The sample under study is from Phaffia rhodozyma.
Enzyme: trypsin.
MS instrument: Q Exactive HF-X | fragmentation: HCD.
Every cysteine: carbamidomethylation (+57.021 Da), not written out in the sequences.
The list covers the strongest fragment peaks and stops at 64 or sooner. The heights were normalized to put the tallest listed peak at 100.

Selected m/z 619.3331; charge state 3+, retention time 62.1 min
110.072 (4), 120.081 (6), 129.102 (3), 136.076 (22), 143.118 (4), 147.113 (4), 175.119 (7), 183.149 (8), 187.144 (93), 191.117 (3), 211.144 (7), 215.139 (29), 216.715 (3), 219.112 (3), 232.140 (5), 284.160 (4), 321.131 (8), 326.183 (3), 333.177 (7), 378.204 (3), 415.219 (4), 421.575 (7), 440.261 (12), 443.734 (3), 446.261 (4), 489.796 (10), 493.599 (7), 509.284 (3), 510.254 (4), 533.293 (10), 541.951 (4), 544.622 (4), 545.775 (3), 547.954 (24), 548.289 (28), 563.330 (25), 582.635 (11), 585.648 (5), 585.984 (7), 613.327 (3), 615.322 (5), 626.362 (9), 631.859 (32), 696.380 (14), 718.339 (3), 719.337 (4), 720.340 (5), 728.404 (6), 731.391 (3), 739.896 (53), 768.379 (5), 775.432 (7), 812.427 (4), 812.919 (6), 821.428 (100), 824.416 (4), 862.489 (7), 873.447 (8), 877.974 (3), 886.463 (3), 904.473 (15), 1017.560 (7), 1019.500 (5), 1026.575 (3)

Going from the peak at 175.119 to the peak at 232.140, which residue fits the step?
The peaks are 57.021 apart, matching glycine (G) with residue mass 57.021.

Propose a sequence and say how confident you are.
TLYSEHFVPRPPTVGR
Confidence in the match: confident, 99%
Close rivals: n/a

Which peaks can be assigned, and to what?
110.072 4 imm H
120.081 6 imm F
129.102 3 n/a
136.076 22 imm Y
143.118 4 n/a
147.113 4 n/a
175.119 7 y1+
183.149 8 n/a
187.144 93 a2+
191.117 3 n/a
211.144 7 n/a
215.139 29 b2+
216.715 3 n/a
219.112 3 n/a
232.140 5 y2+
284.160 4 n/a
321.131 8 n/a
326.183 3 n/a
333.177 7 n/a
378.204 3 b3+
415.219 4 n/a
421.575 7 n/a
440.261 12 y8++
443.734 3 n/a
446.261 4 n/a
489.796 10 y9++
493.599 7 y13+++
509.284 3 n/a
510.254 4 n/a
533.293 10 n/a
541.951 4 n/a
544.622 4 n/a
545.775 3 n/a
547.954 24 y14+++
548.289 28 y14+++ M+1
563.330 25 y10++
582.635 11 n/a
585.648 5 y15+++
585.984 7 y15+++ M+1
613.327 3 prec-H2O+++
615.322 5 n/a
626.362 9 y6+
631.859 32 y11++
696.380 14 y12++
718.339 3 n/a
719.337 4 n/a
720.340 5 n/a
728.404 6 n/a
731.391 3 n/a
739.896 53 y13++
768.379 5 n/a
775.432 7 n/a
812.427 4 y14-H2O++
812.919 6 n/a
821.428 100 y14++
824.416 4 n/a
862.489 7 y8-NH3+
873.447 8 n/a
877.974 3 y15++
886.463 3 n/a
904.473 15 n/a
1017.560 7 n/a
1019.500 5 n/a
1026.575 3 n/a